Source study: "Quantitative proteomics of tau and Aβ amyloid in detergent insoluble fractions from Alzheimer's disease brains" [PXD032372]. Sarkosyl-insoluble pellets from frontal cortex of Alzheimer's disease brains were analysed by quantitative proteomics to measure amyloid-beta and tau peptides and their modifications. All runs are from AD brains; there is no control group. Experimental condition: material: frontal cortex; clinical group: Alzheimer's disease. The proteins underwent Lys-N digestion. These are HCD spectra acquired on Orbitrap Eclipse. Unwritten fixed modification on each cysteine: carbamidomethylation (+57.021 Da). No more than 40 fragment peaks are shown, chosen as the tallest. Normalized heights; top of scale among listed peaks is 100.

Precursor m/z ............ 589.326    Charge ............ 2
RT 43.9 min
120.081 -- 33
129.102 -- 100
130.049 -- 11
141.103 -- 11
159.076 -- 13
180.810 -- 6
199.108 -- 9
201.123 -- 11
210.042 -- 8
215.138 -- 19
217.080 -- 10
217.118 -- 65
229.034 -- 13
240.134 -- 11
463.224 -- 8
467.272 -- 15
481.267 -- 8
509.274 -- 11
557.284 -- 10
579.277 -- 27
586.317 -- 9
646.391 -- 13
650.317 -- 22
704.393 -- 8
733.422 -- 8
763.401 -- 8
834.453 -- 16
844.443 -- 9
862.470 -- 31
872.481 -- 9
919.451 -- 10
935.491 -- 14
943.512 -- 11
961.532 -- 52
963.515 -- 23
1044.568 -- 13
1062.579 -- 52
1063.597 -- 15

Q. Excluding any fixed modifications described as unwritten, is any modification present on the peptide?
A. No.

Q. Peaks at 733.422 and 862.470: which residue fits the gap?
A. Here the gap is 129.048, a match for glutamate (E) with its residue mass of 129.043.

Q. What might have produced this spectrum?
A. KEKIFSEVTP (0.99)

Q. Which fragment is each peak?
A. 120.081 imm. F, 199.108 y2-H2O, 201.123 int VT, 217.080 int SE, 217.118 y2, 240.134 b2-H2O, 481.267 b8(2+), 646.391 b5, 733.422 b6, 862.470 b7, 961.532 b8, 1044.568 b9-H2O, 1062.579 b9

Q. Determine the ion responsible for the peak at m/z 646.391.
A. The peak at m/z 646.391 belongs to b5, i.e. the first 5 residues (KEKIF), charge 1+.

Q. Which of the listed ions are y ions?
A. y2.

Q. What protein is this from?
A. NAD-dependent protein deacetylase sirtuin-2 (SIRT2, Q8IXJ6), residues 210 to 219.

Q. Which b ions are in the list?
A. b5, b6, b7, b8 and b9.